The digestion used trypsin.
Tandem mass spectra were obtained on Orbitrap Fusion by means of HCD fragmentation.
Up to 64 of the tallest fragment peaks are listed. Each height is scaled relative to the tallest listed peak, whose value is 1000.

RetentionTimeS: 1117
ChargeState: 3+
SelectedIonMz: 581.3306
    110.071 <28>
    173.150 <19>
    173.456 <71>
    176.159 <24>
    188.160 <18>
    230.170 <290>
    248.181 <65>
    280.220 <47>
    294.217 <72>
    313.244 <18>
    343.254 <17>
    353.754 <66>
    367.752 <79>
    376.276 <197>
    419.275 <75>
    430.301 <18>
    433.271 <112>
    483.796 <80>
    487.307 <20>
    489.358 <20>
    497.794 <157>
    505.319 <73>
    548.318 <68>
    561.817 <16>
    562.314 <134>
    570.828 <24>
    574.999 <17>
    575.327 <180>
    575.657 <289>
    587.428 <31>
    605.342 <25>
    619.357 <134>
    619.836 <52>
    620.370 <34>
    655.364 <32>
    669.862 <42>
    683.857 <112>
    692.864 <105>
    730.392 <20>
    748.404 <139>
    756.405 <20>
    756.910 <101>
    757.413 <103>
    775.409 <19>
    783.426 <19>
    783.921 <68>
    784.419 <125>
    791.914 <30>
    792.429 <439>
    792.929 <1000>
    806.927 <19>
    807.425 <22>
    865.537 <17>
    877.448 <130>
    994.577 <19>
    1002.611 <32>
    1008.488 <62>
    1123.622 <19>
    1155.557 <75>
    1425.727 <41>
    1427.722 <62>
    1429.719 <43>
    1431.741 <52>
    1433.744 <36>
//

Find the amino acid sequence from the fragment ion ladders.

The precursor at m/z 581.3306 with charge 3+ has a neutral mass of 1740.970 Da.

y ions: C-terminus first, starting mass water plus a proton (19.018):
y1 376.276: +357.258 = K(+229.16)
y2 505.319: +129.043 = E
y3 619.357: +114.038 = N
y4 748.404: +129.047 = E
y5 877.448: +129.044 = E
y6 1008.488: +131.040 = M
y7 1155.557: +147.069 = F
Gap between the last y ion and the whole peptide (MH+): 586.42 = K(+229.16) with the terminal +229.16

b ladder (N-terminus first), start = proton (1.007):
b1 587.428: +586.421 = K(+229.16) with the terminal +229.16
b3 865.537: +278.109 = a gap (could be D + Y, or F + M, in either order)
b4 994.577: +129.040 = E
b5 1123.622: +129.045 = E
Between the last b ion and the whole peptide (MH+ - H2O): 600.34 = a gap, not read here

The peptide matched here is [+229.1629]-K[+229.1629]FMEENEK[+229.1629]; its mass is calculated as 1740.969 Da.

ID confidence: secure
Interpreted peaks: 230.170 (whole tag), 294.217 (b1++), 367.752 (b2++), 376.276 (y1), 433.271 (b3++), 487.307 (y2-H2O), 497.794 (b4++), 505.319 (y2), 562.314 (b5++), 575.327 (parent-H2O+++), 575.657 (parent-NH3+++), 587.428 (b1), 619.357 (y3), 683.857 (b7++), 730.392 (y4-H2O), 748.404 (y4), 865.537 (b3), 877.448 (y5), 994.577 (b4), 1008.488 (y6), 1123.622 (b5), 1155.557 (y7)